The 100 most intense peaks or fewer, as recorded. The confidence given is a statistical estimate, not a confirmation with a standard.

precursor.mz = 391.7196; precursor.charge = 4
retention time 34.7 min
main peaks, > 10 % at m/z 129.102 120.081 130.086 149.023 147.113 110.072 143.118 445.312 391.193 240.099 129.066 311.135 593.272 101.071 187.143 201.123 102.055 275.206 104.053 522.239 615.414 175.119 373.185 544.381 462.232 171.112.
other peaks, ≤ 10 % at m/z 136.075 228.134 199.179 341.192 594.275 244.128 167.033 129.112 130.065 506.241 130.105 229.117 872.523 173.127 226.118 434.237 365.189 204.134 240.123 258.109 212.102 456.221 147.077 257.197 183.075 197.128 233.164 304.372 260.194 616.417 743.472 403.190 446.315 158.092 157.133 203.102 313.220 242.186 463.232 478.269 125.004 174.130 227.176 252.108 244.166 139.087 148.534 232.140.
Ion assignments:
* 147.11 = y1
* 275.21 = y2
* 445.31 = y4
* 544.38 = y5
* 615.41 = y6
* 743.47 = y7
* 872.52 = y8
* 244.13 = b2
* 522.24 = b4
* 593.27 = b5
* 129.10 = y1-H2O
* 130.09 = y1-NH3
* 257.20 = y2-H2O
* 226.12 = b2-H2O
* 373.19 = b3-H2O
* 228.13 = internal AVG
* 101.07 = immonium Q
* 102.06 = immonium E
* 104.05 = immonium M
* 120.08 = immonium F
* 446.32 = y4 isotope
* 594.28 = b5 isotope
* 616.42 = y6 isotope
First choice: DKFMAVEQAVGLKK, confident, 99%
Modifications: none
Molecular formula: C70H118N18O20S
Calculated mass: 1562.8490 Da
Mass error: +0.2 ppm
Cleavages seen: 10 of 13
Source protein: Solute-binding protein family 3/N-terminal domain-containing protein (PCOR1329_LOCUS68532, A0ABN9WNE2)
Location: 212-225
Order not fixed by the main ion series: D1-K2, F3-M4, G11-L12

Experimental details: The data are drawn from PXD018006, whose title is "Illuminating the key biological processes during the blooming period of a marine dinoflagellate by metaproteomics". This sample is of Prorocentrum donghaiense origin. The sample: material: cells (field phytoplankton); setting: coastal sea, dinoflagellate bloom area; extract: tryptic peptides, high-pH reversed-phase fraction. The protease used was trypsin. Instrument used: Q Exactive HF. Fragmentation used: HCD.